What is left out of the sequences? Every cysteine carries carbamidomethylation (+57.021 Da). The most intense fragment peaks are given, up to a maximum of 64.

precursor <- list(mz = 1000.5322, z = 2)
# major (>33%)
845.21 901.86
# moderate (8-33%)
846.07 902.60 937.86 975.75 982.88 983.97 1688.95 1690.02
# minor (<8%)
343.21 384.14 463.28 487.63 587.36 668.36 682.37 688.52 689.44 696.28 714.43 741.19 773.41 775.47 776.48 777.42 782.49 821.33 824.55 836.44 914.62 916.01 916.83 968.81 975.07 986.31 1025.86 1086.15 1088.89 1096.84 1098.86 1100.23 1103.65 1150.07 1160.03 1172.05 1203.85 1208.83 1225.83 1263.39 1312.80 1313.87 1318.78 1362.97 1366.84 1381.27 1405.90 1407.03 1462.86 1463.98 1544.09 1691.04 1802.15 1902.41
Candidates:
- VVLPEGSDDISISTPFPVK (0.99)
PTMs: none
Molecular formula: C91H146N20O30
Calculated monoisotopic mass: 1999.0514 Da
Backbone bonds with an ion: 11 of 18
Residues the ladder does not order: P4-E5, G6-S7, S11-I12, P15-F16, P17-K19
Peak annotations: 343.21 (y3), 587.36 (y5), 688.52 (y6), 775.47 (y7), 776.48 (y7 M+1), 845.21 (y16(2+)), 901.86 (y17(2+)), 975.75 (y9), 1025.86 (b10), 1088.89 (y10), 1203.85 (y11), 1225.83 (b12), 1312.80 (b13), 1318.78 (y12), 1462.86 (y14), 1463.98 (y14 M+1), 1688.95 (y16), 1690.02 (y16 M+1), 1802.15 (y17)

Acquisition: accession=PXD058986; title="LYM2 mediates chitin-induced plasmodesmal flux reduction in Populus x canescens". Organism(s): Populus tremula x Populus alba. Recorded for this sample: strain: INRA 717-1B4; material: leaf; extract: chitin bead affinity pull-down, SDS-PAGE gel slice in-gel tryptic digest. Cleavage enzyme: trypsin. Tandem mass spectra were obtained on LTQ Orbitrap Velos. Fragment m/z values are accurate only to about 0.5.